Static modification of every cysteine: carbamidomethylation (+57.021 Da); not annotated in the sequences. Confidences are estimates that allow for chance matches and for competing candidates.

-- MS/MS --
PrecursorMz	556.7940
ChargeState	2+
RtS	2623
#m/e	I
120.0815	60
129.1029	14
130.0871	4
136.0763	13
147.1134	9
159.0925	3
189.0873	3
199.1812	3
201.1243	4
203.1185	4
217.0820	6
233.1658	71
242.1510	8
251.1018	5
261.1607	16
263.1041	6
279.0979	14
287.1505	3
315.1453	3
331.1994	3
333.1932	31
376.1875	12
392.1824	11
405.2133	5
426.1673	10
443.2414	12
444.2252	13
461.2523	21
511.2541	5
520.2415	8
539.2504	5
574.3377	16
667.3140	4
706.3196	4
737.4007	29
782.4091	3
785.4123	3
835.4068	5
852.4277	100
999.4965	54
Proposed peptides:
1) IFDYIQWK | 0.99
Theoretical neutral mass: 1111.5702 Da; Share of listed intensity explained: 94%; Source protein: DNA polymerase beta (POLB, P06746); Position in protein: 319-326; Species: Homo sapiens; Precursor neutral mass: 1111.573 Da
Fragment ions: 120.08 = immonium F, 129.10 = y1-H2O, 130.09 = y1-NH3, 136.08 = immonium Y, 147.11 = y1, 159.09 = immonium W, 233.17 = a2, 242.15 = internal-IQ, 251.10 = internal-DY-CO, 261.16 = b2, 263.10 = internal-FD, 279.10 = internal-DY, 287.15 = internal-QW-CO, 315.15 = internal-QW, 333.19 = y2, 376.19 = b3, 392.18 = internal-DYI, 405.21 = internal-YIQ, 426.17 = internal-FDY, 443.24 = y3-H2O, 444.23 = y3-NH3, 461.25 = y3, 511.25 = a4, 520.24 = internal-DYIQ, 539.25 = b4, 574.34 = y4, 737.40 = y5, 835.41 = y6-NH3, 852.43 = y6, 999.50 = y7

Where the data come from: The material is from Homo sapiens. Ions fragmented via HCD.